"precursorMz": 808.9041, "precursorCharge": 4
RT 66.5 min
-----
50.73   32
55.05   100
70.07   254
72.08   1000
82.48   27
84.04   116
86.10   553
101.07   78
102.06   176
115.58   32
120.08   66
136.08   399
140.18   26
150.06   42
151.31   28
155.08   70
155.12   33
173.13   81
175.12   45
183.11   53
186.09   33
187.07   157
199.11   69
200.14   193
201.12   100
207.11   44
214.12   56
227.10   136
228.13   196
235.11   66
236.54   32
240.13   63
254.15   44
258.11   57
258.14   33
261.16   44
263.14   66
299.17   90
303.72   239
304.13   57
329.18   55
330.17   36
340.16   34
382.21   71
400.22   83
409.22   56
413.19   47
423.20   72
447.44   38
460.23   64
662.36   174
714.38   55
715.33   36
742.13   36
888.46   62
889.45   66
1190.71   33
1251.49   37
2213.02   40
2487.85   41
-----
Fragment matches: immonium V (72.08), immonium L/I (86.10), immonium P (70.07), b2 (228.13), a2 (200.14), immonium E (102.06), internal GE (187.07), internal EP (227.10), immonium E-H2O (84.04), internal TV (201.12), b3 (299.17), b4 (400.22), internal TV-CO (173.13), immonium Q (101.07), y3 (423.20), b4-H2O (382.21), internal PG (155.08), internal EP-CO (199.11), y8(2+) (460.23), internal VGT-H2O (240.13), y17(2+) (888.46), internal GEA (258.11), internal QSI (329.18), internal TV-H2O (183.11), y1 (175.12), b7 (715.33), internal VGT (258.14)
Assignment: NLATGEEVEVGEAVGTVAAQSIGEPGTQLTM[Oxidation]R via the M+2 peak (90%)
Elemental formula: C134H224N38O52S
Explained intensity: 65%
Organism: Fructobacillus tropaeoli
Observed mass: 3231.587 Da (M+2 peak)

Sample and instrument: Species sampled: Fructobacillus tropaeoli. Protease used: trypsin. Fragment spectra were generated by HCD and measured on Q Exactive HF.